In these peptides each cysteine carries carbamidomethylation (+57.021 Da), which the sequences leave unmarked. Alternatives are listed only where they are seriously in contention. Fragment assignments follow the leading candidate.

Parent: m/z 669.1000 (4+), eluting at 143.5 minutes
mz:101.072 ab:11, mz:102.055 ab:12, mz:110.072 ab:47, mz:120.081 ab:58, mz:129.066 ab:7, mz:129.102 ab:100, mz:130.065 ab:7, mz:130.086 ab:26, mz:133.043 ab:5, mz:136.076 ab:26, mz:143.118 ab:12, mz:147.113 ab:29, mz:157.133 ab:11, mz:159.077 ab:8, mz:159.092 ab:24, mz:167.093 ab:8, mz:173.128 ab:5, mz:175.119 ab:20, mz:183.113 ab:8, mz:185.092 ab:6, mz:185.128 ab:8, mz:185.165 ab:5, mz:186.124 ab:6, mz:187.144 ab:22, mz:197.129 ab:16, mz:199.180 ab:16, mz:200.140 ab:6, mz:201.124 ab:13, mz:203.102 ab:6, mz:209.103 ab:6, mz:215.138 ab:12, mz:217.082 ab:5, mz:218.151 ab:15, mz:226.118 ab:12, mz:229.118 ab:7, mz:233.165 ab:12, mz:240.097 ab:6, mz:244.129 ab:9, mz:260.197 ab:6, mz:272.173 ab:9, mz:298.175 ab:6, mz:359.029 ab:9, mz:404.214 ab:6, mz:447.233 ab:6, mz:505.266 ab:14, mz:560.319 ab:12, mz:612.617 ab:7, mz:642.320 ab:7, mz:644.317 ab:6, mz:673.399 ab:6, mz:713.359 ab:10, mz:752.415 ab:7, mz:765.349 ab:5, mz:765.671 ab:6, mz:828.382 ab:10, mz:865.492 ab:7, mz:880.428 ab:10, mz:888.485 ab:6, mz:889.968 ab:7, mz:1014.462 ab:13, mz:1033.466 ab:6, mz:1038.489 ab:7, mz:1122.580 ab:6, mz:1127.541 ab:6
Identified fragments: 101.072 int AG-CO; 102.055 Imm-E; 110.072 Imm-H; 120.081 Imm-F; 129.066 int AG; 129.102 y1-H2O; 130.086 y1-NH3; 147.113 y1; 159.077 int SA; 159.092 Imm-W; 185.092 int TT-H2O; 186.124 b2; 187.144 int TI-CO; 197.129 int TI-H2O; 200.140 y2-H2O; 201.124 y2-NH3; 203.102 int TT; 209.103 int AH; 215.138 int TI; 218.151 y2; 244.129 y5-H2O 2+; 272.173 a3; 404.214 y4; 447.233 b4; 505.266 y5; 560.319 b5; 642.320 y6; 673.399 b6; 713.359 y7; 828.382 y8; 888.485 b9; 1014.462 y9; 1127.541 y10
Leading candidate: KGNFILSAGVDKTTIIWDAHTGEAK as its M+1 isotope - 0.90
Modifications: none
Calculated mass: 2671.3970 Da
Cleavages seen: 14 of 24
Species: Homo sapiens
Measured neutral mass: 2672.371 Da (M+1 peak)

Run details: The sample comes from Homo sapiens. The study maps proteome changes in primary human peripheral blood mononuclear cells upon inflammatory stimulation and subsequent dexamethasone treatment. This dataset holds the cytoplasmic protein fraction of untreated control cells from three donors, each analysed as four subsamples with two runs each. Experimental condition: material: peripheral blood mononuclear cells; treatment: untreated control; extract: cytoplasmic proteins; method: LC-MS/MS, Q Exactive. Digestion of the proteins employed trypsin. Fragmentation technique: HCD.